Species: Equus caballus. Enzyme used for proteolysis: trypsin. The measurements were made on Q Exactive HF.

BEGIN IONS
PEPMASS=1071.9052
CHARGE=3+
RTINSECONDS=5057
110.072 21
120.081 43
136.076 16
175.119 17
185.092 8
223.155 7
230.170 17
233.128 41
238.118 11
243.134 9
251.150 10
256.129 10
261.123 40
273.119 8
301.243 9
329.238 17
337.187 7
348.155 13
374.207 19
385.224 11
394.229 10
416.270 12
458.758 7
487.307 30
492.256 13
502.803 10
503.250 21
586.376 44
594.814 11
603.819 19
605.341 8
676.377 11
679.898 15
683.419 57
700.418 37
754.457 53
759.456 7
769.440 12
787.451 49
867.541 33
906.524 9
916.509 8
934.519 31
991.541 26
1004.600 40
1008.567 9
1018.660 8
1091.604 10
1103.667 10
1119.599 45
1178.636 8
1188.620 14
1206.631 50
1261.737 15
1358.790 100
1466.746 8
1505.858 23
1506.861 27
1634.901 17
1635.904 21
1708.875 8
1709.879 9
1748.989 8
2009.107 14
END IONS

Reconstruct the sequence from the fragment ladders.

The precursor sits at m/z 1071.9052 with charge 3+, so the neutral mass is 3212.694 Da.

y ions: C-terminus first, starting mass water plus a proton (19.018):
y1 175.119: +156.101 = R
y 683.419: +508.300 = a gap of unknown composition
y 754.457: +71.038 = A
y 867.541: +113.084 = L/I
y 1004.600: +137.059 = H
y 1103.667: +99.067 = V
y 1261.737: +158.070 = a gap, perhaps A + S, or G + T
y 1358.790: +97.053 = P
y 1505.858: +147.068 = F
y 1634.901: +129.043 = E
Intact peptide (MH+) less the final y ion: 1578.80 = a gap of unknown composition

b series, read from the N-terminus, starting from a proton (1.007):
b1 329.238: +328.231 = V with the terminal +229.16
b2 416.270: +87.032 = S
b3 487.307: +71.037 = A
b4 586.376: +99.069 = V
b5 700.418: +114.042 = N
b6 787.451: +87.033 = S
b7 934.519: +147.068 = F
b8 991.541: +57.022 = G
b9 1119.599: +128.058 = Q
b10 1206.631: +87.032 = S
b12 1466.746: +260.115 = a gap, perhaps L/I + M(+15.99), or P + Y
b14 1708.875: +242.129 = a gap, perhaps E + L/I

b 1466.746 plus y 1634.901 differs from the neutral mass plus two protons by 113.06 = L/I

Partial sequence: (tmt)-VSAVNSFGQS[gap 260.115]LEFP[gap 158.070]VHLA[gap 508.300]R. Read L as L or I.

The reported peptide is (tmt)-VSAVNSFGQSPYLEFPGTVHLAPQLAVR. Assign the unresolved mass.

The gap of 260.115 is PY, calculated 260.116.
The gap of 158.070 is GT, calculated 158.069.
The gap of 508.300 is PQLAV, calculated 508.301.
The whole peptide comes to 3212.719 Da, against 3212.694 measured.

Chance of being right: 99%
Assigned peaks: 110.072 [H immonium] | 120.081 [F immonium] | 136.076 [Y immonium] | 175.119 [y(1)] | 185.092 [internal-SP] | 223.155 [internal-HL-CO] | 230.170 [whole tag] | 233.128 [internal-PY-CO] | 238.118 [internal-PGT-H2O] | 243.134 [internal-LE] | 251.150 [internal-HL] | 256.129 [internal-PGT] | 261.123 [internal-PY] | 273.119 [internal-GQS] | 301.243 [a(1)] | 329.238 [b(1)] | 348.155 [internal-SPY] | 374.207 [internal-PYL] | 416.270 [b(2)] | 487.307 [b(3)] | 492.256 [internal-PGTVH] | 502.803 [y(9)^2] | 503.250 [internal-PYLE] | 586.376 [b(4)] | 605.341 [internal-PGTVHL] | 679.898 [y(13)^2] | 683.419 [y(6)] | 700.418 [b(5)] | 754.457 [y(7)] | 759.456 [a(6)] | 769.440 [b(6)-H2O] | 787.451 [b(6)] | 867.541 [y(8)] | 906.524 [a(7)] | 916.509 [b(7)-H2O] | 934.519 [b(7)] | 991.541 [b(8)] | 1004.600 [y(9)] | 1091.604 [a(9)] | 1103.667 [y(10)] | 1119.599 [b(9)] | 1178.636 [a(10)] | 1188.620 [b(10)-H2O] | 1206.631 [b(10)] | 1261.737 [y(12)] | 1358.790 [y(13)] | 1466.746 [b(12)] | 1505.858 [y(14)] | 1506.861 [y(14) isotope] | 1634.901 [y(15)] | 1635.904 [y(15) isotope] | 1708.875 [b(14)] | 1709.879 [b(14) isotope]